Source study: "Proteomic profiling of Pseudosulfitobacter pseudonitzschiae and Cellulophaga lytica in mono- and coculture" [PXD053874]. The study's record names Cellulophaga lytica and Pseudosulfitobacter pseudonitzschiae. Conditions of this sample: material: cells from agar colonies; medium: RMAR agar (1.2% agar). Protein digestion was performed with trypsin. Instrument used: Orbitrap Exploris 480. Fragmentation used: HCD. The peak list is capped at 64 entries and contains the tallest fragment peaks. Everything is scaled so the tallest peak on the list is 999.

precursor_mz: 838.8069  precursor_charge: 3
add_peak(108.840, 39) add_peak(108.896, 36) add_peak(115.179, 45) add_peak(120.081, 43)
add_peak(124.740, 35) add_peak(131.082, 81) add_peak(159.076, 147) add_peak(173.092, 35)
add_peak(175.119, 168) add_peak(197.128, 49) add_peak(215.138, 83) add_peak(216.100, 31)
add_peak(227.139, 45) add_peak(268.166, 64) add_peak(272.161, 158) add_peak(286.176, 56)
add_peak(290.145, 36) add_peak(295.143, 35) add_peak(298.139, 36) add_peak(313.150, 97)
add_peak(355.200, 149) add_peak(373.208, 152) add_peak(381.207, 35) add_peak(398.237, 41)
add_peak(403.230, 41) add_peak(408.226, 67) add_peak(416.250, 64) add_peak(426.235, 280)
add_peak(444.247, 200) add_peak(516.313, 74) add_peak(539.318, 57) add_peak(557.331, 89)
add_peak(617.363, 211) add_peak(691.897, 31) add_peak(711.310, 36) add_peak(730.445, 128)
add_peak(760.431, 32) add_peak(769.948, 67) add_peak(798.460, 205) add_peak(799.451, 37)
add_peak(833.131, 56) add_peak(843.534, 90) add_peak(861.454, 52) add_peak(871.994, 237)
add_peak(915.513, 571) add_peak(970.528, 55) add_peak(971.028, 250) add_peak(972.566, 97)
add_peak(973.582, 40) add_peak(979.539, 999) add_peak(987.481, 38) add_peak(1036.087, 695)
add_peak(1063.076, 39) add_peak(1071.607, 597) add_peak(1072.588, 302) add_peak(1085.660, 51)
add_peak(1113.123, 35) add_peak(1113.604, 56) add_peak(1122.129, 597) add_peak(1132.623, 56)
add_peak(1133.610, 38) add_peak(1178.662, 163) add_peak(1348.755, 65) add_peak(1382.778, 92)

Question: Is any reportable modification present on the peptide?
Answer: No, nothing to report.

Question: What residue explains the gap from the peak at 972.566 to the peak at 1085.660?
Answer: The residue matching the gap of 113.094 is leucine or isoleucine (L/I), residue mass 113.084.

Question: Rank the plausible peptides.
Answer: SALTAIQSFGRPAEIELLTLIDR (99%)

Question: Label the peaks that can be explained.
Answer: F immonium = 120.081, a2+ = 131.082, b2+ = 159.076, internal TA = 173.092, y1+ = 175.119, internal LT-H2O = 197.128, internal LT = 215.138, internal ALT-H2O = 268.166, b3+ = 272.161, internal ALT = 286.176, y2+ = 290.145, internal PAE = 298.139, b4-H2O+ = 355.200, b4+ = 373.208, y3+ = 403.230, a5+ = 416.250, b5-H2O+ = 426.235, b5+ = 444.247, y4+ = 516.313, b6-H2O+ = 539.318, b6+ = 557.331, y5+ = 617.363, y12++ = 691.897, y6+ = 730.445, y13++ = 769.948, y14++ = 798.460, p-NH3+++ = 833.131, y7+ = 843.534, y15++ = 871.994, y16++ = 915.513, y17-H2O++ = 970.528, y17-NH3++ = 971.028, y8+ = 972.566, y17++ = 979.539, y18++ = 1036.087, y19-NH3++ = 1063.076, y19++ = 1071.607, y9+ = 1085.660, b21++ = 1113.123, y20-NH3++ = 1113.604, y20++ = 1122.129, b11+ = 1132.623, y21++ = 1178.662, y12+ = 1382.778